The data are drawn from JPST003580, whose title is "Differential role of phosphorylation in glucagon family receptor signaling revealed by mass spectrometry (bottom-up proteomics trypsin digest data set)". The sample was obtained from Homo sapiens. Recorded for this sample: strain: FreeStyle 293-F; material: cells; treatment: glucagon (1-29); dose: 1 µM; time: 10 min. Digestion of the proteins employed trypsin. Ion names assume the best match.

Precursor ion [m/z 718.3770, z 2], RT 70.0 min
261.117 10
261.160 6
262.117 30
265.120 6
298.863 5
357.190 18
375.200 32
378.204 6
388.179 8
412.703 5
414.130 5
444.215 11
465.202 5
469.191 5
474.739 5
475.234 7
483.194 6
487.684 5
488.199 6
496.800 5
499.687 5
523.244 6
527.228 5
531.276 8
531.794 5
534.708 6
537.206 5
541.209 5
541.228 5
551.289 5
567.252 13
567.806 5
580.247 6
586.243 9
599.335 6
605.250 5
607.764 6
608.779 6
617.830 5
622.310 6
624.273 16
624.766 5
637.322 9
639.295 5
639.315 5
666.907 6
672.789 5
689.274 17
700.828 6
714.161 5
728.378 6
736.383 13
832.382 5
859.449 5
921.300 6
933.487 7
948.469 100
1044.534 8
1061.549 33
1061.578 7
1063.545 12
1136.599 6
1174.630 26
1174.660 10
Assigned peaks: FL internal at 261.160; b2 at 262.117; b3-H2O at 357.190; b3 at 375.200; y8++ at 474.739; y9++ at 531.276; y5 at 637.322; PDVFDD internal at 689.274; y6 at 736.383; y8 at 948.469; y9-NH3 at 1044.534; y10 at 1174.630
Best match: NFLLPDVFDDLK (confidence 99%)
Modifications: none; Calculated monoisotopic mass: 1434.7395 Da; Mass error: -0.0 ppm; Share of listed intensity explained: 44%; Bond coverage: 5 of 11; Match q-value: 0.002; Protein match: Lymphoid-specific helicase (HELLS, Q9NRZ9); Position in protein: 398-409; Precursor neutral mass: 1434.739 Da; Specificity: one end was not made by the enzyme